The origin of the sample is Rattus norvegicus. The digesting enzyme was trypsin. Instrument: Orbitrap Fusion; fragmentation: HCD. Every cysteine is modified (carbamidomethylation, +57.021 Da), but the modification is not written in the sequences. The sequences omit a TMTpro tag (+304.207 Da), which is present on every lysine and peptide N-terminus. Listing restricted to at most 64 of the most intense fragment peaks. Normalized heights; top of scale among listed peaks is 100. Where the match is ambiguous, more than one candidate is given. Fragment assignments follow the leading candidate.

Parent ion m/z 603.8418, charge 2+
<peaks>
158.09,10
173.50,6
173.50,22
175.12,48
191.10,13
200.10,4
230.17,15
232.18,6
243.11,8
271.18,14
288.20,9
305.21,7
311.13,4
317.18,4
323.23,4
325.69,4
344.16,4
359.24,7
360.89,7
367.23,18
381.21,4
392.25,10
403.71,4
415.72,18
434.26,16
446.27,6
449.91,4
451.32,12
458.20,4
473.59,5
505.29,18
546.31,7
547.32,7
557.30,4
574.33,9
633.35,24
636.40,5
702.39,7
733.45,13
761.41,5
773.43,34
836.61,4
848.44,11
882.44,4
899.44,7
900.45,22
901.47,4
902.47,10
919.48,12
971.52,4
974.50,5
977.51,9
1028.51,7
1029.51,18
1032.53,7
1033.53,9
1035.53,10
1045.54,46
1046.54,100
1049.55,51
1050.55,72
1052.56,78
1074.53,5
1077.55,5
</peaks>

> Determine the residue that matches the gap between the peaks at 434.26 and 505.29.
Observed difference: 71.03. Matching residue: alanine (A). Residue mass: 71.04.

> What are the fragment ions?
158.09	y1-NH3
175.12	y1
271.18	y2-NH3
288.20	y2
305.21	tag ion
344.16	int(QQS)
359.24	y3
434.26	b1
446.27	y4
505.29	b2
557.30	y5-NH3
574.33	y5
633.35	b3
702.39	y6
761.41	b4
773.43	y7
848.44	b5
901.47	b6-H2O
919.48	b6

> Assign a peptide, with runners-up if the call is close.
EAQQSALR
Posterior probability: 99%
Close rivals: none found

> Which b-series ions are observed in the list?
b1, b2, b3, b4, b5 and b6.

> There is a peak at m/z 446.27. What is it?
The identity of the m/z 446.27 peak is y4: the last 4 residues (SALR), charge 1+.

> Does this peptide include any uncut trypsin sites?
None.

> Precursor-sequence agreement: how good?
Error +0.1 ppm vs. calculated m/z 603.8417.